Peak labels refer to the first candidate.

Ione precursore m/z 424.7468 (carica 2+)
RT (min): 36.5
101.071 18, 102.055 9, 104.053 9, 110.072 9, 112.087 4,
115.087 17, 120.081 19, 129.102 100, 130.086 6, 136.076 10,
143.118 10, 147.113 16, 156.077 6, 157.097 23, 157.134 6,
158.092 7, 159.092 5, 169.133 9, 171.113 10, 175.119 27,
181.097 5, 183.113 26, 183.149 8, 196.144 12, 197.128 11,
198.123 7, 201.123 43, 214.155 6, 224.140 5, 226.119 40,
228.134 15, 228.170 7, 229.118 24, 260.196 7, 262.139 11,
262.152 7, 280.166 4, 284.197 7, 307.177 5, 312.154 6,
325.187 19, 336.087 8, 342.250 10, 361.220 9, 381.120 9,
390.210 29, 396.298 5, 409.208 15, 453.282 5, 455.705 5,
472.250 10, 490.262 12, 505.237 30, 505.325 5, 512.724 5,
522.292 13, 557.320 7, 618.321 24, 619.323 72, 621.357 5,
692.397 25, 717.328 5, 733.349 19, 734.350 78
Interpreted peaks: 147.113 y1 +K | 262.139 y2 +D | 409.208 y3 +F | 522.292 y4 +I | 621.357 y5 +V | 692.397 y6 +A | 157.097 b2 +GV | 228.134 b3 +A | 130.086 y1-17 | 129.102 a2 | 284.197 int(AVI) | 120.081 immonium F
Best match: GVAVIFDK
Estimated probability: 99%
PTMs: none
Chemical formula: C40H65N9O11
Calculated monoisotopic mass: 847.4804 Da
Mass error: -1.5 ppm
Share of listed intensity explained: 26%
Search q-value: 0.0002
From protein: Ornithine carbamoyltransferase (argF, P9WIT9)
Neutral mass: 847.479 Da

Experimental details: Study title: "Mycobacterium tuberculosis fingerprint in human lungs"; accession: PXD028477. Organisms in this study: Homo sapiens and Mycobacterium tuberculosis H37Rv. Proof-of-concept study testing whether pulmonary tuberculosis can be diagnosed from exhaled breath condensate (EBC) by detecting Mycobacterium tuberculosis lipids, lipoarabinomannan and proteins. Label-free proteomics compared individual EBCs from smear-positive adult TB patients and culture- or smear-positive children with healthy adults, healthy children and adults with bacterial pneumonia, and followed some children during anti-TB treatment. Conditions of this sample: material: exhaled breath condensate; extract: total protein, trypsin digest. Digestion was done with trypsin. What were the spectra measured on? Q Exactive HF-X.